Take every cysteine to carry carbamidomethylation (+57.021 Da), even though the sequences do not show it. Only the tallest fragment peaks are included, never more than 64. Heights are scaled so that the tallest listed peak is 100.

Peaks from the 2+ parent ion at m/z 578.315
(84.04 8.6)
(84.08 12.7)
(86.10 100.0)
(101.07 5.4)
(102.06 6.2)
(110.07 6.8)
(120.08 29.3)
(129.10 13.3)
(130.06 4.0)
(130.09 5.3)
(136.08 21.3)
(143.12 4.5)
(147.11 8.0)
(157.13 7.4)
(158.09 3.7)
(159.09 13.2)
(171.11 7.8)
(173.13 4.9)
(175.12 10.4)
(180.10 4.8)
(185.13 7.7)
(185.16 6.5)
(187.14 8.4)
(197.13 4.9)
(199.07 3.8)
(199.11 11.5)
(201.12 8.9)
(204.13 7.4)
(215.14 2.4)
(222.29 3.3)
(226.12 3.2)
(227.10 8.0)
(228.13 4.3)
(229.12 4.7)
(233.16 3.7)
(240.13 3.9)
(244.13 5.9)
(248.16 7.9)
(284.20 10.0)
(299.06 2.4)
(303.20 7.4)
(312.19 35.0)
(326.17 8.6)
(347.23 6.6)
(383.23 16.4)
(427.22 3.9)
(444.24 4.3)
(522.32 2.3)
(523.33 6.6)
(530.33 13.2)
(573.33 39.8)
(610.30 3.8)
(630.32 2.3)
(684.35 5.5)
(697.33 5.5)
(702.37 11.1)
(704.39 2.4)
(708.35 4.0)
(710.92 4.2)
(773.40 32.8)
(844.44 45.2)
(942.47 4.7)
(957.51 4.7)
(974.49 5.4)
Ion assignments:
ion	m/z
y(1) +K	147.11
y(2) +T	248.16
y(3) +V	347.23
y(5) +PE	573.33
y(6) +E	702.37
y(7) +A	773.40
y(8) +A	844.44
b(2) +[Formyl]-AV	199.11
b(3) +I	312.19
b(4) +A	383.23
y(1)-H2O	129.10
y(1)-NH3	130.09
y(6)-H2O	684.35
a(2)	171.11
a(3)	284.20
int. IA-CO	157.13
int. VT-CO	173.13
int. IA	185.13
int. VT	201.12
int. EP	227.10
int. EV	229.12
int. PEV	326.17
int. PEVT	427.22
imm. E-H2O	84.04
imm. K-NH3	84.08
imm. L/I	86.10
imm. E	102.06
Rank 1: [Formyl]-AVIAAEPEVTK - 90%
Mods: formylation on the N-terminus; Formula: C51H86N12O18; Share of listed intensity explained: 65%; From protein: Dihydroxyacetone kinase (SMACR_02626, A0A8S9A4M4); Species: Sordaria macrospora

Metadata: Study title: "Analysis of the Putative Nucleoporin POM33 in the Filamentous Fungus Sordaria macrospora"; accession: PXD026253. The sample was sourced from Sordaria macrospora. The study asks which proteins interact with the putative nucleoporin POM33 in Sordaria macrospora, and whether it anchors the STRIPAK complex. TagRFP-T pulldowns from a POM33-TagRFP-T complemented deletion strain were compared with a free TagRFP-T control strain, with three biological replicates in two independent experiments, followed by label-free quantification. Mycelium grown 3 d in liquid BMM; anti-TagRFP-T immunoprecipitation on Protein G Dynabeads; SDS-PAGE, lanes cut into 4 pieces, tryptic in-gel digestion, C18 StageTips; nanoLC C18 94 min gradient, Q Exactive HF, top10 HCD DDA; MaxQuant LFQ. The sample: material: mycelium; medium: biomalt maize medium (BMM), liquid; time: 3 days growth; extract: anti-TagRFP-T pulldown, in-gel tryptic digest. Enzyme: trypsin. Run on Q Exactive HF. Fragment m/z values are singly charged equivalents where a charge could be assigned, and as recorded otherwise.